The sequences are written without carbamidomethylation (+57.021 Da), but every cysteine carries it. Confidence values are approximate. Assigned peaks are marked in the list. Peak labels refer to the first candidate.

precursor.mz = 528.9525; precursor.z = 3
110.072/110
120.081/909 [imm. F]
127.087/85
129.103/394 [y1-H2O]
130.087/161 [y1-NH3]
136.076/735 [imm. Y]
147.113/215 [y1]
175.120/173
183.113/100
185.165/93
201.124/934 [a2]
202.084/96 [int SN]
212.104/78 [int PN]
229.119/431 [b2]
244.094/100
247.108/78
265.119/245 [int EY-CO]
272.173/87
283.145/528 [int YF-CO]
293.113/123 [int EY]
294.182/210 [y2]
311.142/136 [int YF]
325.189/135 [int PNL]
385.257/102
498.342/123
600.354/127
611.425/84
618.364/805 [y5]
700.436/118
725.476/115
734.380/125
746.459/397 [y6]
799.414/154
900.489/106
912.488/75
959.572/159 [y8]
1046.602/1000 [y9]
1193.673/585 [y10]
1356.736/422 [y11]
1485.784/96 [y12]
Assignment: VEYFSNVKPNLFK (almost certain, 99%)
PTMs: none
Calculated monoisotopic mass: 1583.8348 Da
Precursor error: +0.6 ppm
Matched intensity: 82%
Backbone bonds with an ion: 9 of 12
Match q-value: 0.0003
Protein match: Ubiquinol oxidase subunit 2 (cyoA, A0A7H8UJZ9)
Taxon: Enterobacter cloacae
Observed mass: 1583.836 Da

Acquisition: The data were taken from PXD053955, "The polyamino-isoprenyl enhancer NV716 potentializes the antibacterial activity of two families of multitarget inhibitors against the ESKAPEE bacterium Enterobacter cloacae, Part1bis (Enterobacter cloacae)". The sample analysed here came from Enterobacter cloacae. The digestion used trypsin. The instrument in this experiment was Q Exactive Plus. Note that fragments of known charge are reported as if singly charged.